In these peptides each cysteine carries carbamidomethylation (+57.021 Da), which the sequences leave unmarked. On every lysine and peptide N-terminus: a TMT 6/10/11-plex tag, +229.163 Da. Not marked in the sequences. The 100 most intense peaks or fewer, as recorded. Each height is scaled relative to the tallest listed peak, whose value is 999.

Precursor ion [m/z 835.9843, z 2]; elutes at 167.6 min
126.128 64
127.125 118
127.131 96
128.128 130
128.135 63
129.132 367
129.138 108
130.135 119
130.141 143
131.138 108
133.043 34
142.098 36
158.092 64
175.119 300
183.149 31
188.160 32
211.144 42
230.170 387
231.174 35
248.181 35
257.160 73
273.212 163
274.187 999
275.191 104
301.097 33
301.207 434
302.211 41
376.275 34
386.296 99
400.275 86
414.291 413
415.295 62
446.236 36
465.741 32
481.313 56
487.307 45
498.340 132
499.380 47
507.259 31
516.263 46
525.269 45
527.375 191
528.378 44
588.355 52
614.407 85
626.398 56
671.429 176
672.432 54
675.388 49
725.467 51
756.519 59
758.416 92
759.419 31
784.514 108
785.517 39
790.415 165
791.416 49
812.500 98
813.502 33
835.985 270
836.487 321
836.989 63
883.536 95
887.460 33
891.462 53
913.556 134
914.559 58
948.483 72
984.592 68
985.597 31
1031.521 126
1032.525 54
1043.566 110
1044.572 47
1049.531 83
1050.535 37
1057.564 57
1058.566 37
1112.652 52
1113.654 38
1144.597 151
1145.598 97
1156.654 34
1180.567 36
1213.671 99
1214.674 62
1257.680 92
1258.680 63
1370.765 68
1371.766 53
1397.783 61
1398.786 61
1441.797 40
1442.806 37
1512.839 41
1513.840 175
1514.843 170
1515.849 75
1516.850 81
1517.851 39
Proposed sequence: ALISGIEAQLGDVR
Posterior probability: 99%
Alternative assignments: none close
Matched intensity: 72%; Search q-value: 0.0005; Observed mass: 1669.954 Da
Annotation:
y1 175.119
y2 274.187
y4 446.236
y7 758.416
y8 887.460
y10 1057.564
y11 1144.597
y12 1257.680
y13 1370.765
b1 301.207
b2 414.291
b3 527.375
b4 614.407
b5 671.429
b6 784.514
b7 913.556
b8 984.592
b9 1112.652
b12 1397.783
y1-NH3 158.092
y2-NH3 257.160
a1 273.212
a2 386.296
a3 499.380
a6 756.519
prec^2 835.985
whole tag 230.170
tag reporter 126.128
tag reporter 127.125
tag reporter 127.131
tag reporter 128.128
tag reporter 128.135
tag reporter 129.132
tag reporter 129.138
tag reporter 130.135
tag reporter 130.141
tag reporter 131.138
whole tag isotope 231.174
y2 isotope 275.191
b1 isotope 302.211
b2 isotope 415.295
b3 isotope 528.378
b5 isotope 672.432
y7 isotope 759.419
b6 isotope 785.517
prec^2 isotope 836.487
prec^2 2nd isotope 836.989
b7 isotope 914.559
b8 isotope 985.597
y10 isotope 1058.566
b9 isotope 1113.654
y11 isotope 1145.598
y12 isotope 1258.680
y13 isotope 1371.766
b12 isotope 1398.786

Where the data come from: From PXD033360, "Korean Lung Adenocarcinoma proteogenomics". Source species: Homo sapiens. The sample: material: lung tissue; clinical group: never-smoker lung adenocarcinoma without EGFR or ALK alteration; extract: tryptic peptides, high-pH reversed-phase fraction, global proteome; fraction: 8. Digestion of the proteins employed trypsin. The instrument was Q Exactive, and the fragmentation method was HCD.